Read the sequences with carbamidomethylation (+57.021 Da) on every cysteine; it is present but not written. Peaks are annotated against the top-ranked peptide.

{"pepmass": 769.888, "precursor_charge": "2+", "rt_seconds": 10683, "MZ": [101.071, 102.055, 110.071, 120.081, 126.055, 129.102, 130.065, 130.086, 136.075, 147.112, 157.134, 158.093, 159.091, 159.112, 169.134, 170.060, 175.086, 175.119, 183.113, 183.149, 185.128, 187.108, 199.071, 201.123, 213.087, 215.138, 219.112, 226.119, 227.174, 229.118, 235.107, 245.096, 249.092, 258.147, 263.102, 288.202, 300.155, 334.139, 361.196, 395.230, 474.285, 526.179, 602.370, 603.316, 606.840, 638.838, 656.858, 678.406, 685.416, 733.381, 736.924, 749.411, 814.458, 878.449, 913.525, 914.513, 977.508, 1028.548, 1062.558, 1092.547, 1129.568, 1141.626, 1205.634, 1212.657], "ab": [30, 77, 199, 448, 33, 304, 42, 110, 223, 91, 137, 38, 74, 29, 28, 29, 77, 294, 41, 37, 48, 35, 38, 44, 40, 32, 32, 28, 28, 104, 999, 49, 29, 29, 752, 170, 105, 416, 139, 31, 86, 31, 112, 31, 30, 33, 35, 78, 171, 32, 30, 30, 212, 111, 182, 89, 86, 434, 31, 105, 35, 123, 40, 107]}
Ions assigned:
175.119	y1 +R
361.196	y2 +W
474.285	y3 +L
602.370	y4 +K
749.411	y5 +M(ox)
878.449	y6 +E
977.508	y7 +V
1092.547	y8 +D
1205.634	y9 +L
603.316	y9²⁺
638.838	y10²⁺ +A
263.102	b2 +DF
334.139	b3 +A
158.093	y1-NH3
685.416	y5-CH4SO
814.458	y6-CH4SO
913.525	y7-CH4SO
1028.548	y8-CH4SO
1141.626	y9-CH4SO
606.840	y10-CH4SO²⁺
245.096	b2-H2O
235.107	a2
157.134	internal AL-CO
185.128	internal AL
201.123	internal LD-CO
219.112	internal FA
229.118	internal LD
300.155	internal ALD
102.055	imm E
120.081	imm F
159.091	imm W
Shortlist:
1) DFALDVEM(ox)KLWR [confident, 99%]
Modified residues: oxidation on M8
Calculated mass: 1537.7599 Da
Source protein: Fibulin-2 (FBLN2, P98095)
Order not shown by the fragments: D1-F2

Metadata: The specimen is from Homo sapiens. The sample: material: primary fibroblasts; treatment: interleukin 1-beta; extract: cytoplasmic fraction; method: Q Exactive, data-dependent, label-free. The sample was digested using trypsin. Fragmentation | HCD.